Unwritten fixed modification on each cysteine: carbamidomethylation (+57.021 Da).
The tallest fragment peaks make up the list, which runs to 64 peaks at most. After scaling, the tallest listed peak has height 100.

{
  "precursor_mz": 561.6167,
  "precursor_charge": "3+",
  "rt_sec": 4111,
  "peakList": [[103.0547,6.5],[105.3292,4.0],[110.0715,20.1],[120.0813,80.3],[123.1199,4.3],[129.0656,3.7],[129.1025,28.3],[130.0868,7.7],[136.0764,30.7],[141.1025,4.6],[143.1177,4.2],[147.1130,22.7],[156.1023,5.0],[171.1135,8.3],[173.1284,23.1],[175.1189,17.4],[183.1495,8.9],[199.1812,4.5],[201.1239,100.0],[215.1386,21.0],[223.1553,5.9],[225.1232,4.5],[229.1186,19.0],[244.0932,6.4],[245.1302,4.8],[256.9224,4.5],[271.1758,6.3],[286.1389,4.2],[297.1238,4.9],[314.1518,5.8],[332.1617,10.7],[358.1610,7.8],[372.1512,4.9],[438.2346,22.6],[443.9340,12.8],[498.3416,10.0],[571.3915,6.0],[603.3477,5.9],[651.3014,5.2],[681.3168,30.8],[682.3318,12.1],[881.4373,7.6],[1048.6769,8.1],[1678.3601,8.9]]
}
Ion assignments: 147.11 = y1 +K, 438.23 = y4 +AGY, 681.32 = y7 +GAD, 881.44 = y9 +SI, 229.12 = b2 +DI, 358.16 = b3 +E, 129.10 = y1-H2O, 130.09 = y1-NH3, 332.16 = y7-H2O²⁺, 201.12 = a2, 129.07 = GA internal, 143.12 = IG-CO internal, 171.11 = IG internal, 244.09 = GAD internal, 245.13 = PF internal, 120.08 = imm F, 136.08 = imm Y
Candidates:
1. DIELSPFSIGADAGYK 0.90
Error: +5.0 ppm
Bond coverage: 6 of 15
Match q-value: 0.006
Precursor neutral mass: 1681.828 Da
Order taken from the database: D1-I2, L4-F7, S8-I9, G10-D12, A13-Y15

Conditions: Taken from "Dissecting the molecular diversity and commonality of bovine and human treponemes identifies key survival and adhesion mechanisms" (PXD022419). The sample: material: cell pellet. Digest: trypsin. Tandem mass spectra were obtained on Q Exactive.